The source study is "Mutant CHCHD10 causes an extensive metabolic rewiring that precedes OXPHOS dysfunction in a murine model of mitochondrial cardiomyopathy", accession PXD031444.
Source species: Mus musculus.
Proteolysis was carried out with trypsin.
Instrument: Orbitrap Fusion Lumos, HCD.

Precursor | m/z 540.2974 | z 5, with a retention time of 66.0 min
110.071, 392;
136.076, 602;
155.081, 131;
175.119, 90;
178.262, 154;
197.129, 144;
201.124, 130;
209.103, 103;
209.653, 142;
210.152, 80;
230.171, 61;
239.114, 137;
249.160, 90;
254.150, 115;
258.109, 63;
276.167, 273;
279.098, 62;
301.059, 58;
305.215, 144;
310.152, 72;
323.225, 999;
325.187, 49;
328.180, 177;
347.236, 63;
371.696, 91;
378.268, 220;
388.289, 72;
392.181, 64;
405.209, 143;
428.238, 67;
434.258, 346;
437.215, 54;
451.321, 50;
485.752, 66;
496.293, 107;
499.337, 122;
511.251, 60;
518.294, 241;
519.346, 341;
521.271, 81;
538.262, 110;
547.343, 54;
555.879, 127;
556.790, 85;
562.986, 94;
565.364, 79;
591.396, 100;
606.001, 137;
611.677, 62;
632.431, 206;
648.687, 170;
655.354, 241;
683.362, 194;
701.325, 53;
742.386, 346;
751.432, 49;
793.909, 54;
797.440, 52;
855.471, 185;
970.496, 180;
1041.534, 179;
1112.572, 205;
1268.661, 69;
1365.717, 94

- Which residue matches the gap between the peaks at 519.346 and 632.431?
  For a gap of 113.085, the match is leucine or isoleucine (L/I), with residue mass 113.084.

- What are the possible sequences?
  [+304.2071]-LTLYDIAHTPGVAADLSHIETR (99%)

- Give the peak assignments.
  110.071 -> imm H; 136.076 -> imm Y; 155.081 -> PG internal; 175.119 -> y_1; 201.124 -> LS internal; 209.103 -> AH internal; 239.114 -> HT internal; 254.150 -> PGV internal; 258.109 -> AAD internal; 276.167 -> y_2; 279.098 -> YD internal; 305.215 -> cleaved tag; 310.152 -> AHT internal; 325.187 -> PGVA internal; 328.180 -> y_5++; 371.696 -> y_6++; 392.181 -> LYD internal; 405.209 -> y_3; 428.238 -> y_7++; 437.215 -> DIAH internal; 485.752 -> y_8++; 511.251 -> PGVAAD internal; 518.294 -> y_4; 519.346 -> b_2; 521.271 -> y_9++; 556.790 -> y_10++; 632.431 -> b_3; 655.354 -> y_5; 683.362 -> y_13++; 742.386 -> y_6; 855.471 -> y_7; 970.496 -> y_8; 1041.534 -> y_9; 1112.572 -> y_10; 1268.661 -> y_12; 1365.717 -> y_13

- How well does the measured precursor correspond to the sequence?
  The theoretical m/z is 540.2964, which gives an error of +1.8 ppm.

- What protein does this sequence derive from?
  Malate dehydrogenase, mitochondrial (Mdh2, P08249), residues 53 to 74.

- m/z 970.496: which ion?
  Ion y_8 is the peak at m/z 970.496: the last 8 residues (DLSHIETR), charge 1+.